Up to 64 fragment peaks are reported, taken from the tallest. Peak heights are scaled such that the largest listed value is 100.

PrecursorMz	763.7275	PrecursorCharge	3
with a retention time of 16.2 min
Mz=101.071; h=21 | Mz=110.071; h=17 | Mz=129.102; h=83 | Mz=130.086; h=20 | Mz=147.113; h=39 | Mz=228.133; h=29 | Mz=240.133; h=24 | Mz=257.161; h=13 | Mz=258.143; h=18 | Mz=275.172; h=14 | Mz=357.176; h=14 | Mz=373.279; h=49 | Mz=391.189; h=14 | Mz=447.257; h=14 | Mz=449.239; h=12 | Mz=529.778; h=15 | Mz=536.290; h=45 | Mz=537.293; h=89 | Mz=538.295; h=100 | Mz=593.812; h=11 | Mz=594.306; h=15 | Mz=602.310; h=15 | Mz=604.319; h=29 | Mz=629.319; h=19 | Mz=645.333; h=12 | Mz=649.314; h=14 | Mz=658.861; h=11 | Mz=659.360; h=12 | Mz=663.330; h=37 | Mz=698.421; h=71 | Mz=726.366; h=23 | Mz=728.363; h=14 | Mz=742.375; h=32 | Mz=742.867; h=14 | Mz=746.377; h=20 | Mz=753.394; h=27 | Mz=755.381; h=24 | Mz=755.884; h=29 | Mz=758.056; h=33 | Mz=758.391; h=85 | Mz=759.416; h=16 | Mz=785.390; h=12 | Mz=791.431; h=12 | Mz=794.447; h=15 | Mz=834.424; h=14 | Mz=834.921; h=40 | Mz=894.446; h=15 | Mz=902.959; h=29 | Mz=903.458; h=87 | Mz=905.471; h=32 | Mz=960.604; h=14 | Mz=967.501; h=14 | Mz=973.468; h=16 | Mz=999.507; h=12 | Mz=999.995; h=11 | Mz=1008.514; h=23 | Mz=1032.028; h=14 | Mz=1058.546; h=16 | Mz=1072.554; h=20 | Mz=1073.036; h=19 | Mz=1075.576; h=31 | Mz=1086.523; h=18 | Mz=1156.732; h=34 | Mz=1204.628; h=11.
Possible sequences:
- LNEKHYGMLQGLNKSETAQK - 99%
PTMs: none; Formula: C98H161N29O32S; Monoisotopic mass: 2288.1583 Da; Precursor mass error: +1.0 ppm; Explained intensity: 49%; Backbone bonds with an ion: 14 of 19; From protein: 2,3-bisphosphoglycerate-dependent phosphoglycerate mutase (gpmA, B2UQ72); Residues: 85-104; Order not fixed by the main ion series: L1-N2, G7-M8, G11-L12, S15-E16, T17-A18
Identified fragments:
101.071	imm. Q
110.071	imm. H
129.102	y1-H2O
130.086	y1-NH3
147.113	y1
228.133	b2
257.161	y2-H2O
258.143	y2-NH3
275.172	y2
357.176	b3
447.257	y4
529.778	y10-NH3^2+
538.295	y10^2+
593.812	y11-NH3^2+
602.310	y11^2+
604.319	b5-H2O
658.861	y12^2+
659.360	y12^2+ isotope
663.330	y6
758.056	prec-NH3^3+
758.391	prec-NH3^3+ isotope
785.390	b6
791.431	y7
834.424	y15^2+
894.446	y16-NH3^2+
902.959	y16^2+
905.471	y8
973.468	b8
999.507	b18-NH3^2+
1058.546	y10-NH3
1075.576	y10
1086.523	b9

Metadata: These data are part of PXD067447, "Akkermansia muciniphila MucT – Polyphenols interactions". organism=Akkermansia muciniphila ATCC BAA-835. Proteolytic enzyme: trypsin. Setup: Orbitrap Exploris 480, HCD.